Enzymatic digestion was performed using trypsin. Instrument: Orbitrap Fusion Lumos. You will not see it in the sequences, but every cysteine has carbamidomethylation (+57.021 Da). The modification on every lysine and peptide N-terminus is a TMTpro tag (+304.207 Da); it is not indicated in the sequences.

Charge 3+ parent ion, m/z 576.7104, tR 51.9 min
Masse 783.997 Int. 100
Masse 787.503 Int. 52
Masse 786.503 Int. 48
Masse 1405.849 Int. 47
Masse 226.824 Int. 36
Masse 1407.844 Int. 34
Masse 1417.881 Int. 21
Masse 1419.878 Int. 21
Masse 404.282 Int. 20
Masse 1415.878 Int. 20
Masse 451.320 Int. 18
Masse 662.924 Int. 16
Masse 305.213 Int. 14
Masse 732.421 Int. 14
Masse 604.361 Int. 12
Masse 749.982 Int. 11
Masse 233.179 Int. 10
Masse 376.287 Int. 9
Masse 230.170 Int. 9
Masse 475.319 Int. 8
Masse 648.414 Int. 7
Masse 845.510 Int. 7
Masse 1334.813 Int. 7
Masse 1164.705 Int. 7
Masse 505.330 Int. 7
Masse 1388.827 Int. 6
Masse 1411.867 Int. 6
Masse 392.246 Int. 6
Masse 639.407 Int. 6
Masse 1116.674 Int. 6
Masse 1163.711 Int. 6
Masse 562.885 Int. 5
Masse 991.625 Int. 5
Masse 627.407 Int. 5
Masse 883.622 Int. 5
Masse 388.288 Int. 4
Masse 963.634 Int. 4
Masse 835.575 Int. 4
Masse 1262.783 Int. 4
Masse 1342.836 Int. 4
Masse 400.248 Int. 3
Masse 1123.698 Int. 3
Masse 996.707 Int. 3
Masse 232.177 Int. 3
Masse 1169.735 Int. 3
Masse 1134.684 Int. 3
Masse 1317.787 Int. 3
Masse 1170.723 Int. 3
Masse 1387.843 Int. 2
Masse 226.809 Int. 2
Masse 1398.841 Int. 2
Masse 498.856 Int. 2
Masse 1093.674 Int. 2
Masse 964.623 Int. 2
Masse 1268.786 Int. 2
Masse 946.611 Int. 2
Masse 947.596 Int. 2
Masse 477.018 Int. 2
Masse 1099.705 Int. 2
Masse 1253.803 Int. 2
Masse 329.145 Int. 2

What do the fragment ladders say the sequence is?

The 3+ precursor ion, m/z 576.7104, has neutral mass 1727.109 Da.

The y-ion series, read from the C-terminus, with a start of 19.018 (water plus a proton):
y1 451.320: +432.302 = K(+304.21)
y2 883.622: +432.302 = K(+304.21)
y3 996.707: +113.085 = L/I
y5 1253.803: +257.096 = a gap, perhaps C(+57.02) + P, or E + Q
How far from the last y ion to MH+? 474.31 = a gap, perhaps A + V, or G + L/I, after taking off the terminal +304.21

b ions: N-terminus first, starting mass one proton (1.007):
b1 404.282: +403.275 = V with the terminal +304.21
b2 475.319: +71.037 = A
b3 604.361: +129.042 = E
b4 732.421: +128.060 = Q
b5 845.510: +113.089 = L/I
The whole peptide (MH+ - H2O) lies 864.60 above the last b ion, matching a gap consistent with K(+304.21) + K(+304.21)

VAEQLKK, calculated mass 1727.113 Da, is the peptide that was matched. These steps cannot tell L from I.

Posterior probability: 99%
Fragment matches:
y1 451.32
y2 883.62
y3 996.71
y3²⁺ 498.86
y4²⁺ 562.89
y5 1253.80
y5²⁺ 627.41
y6²⁺ 662.92
b1 404.28
b2 475.32
b3 604.36
b4 732.42
b5 845.51
b6²⁺ 639.41
a1 376.29
intact tag 305.21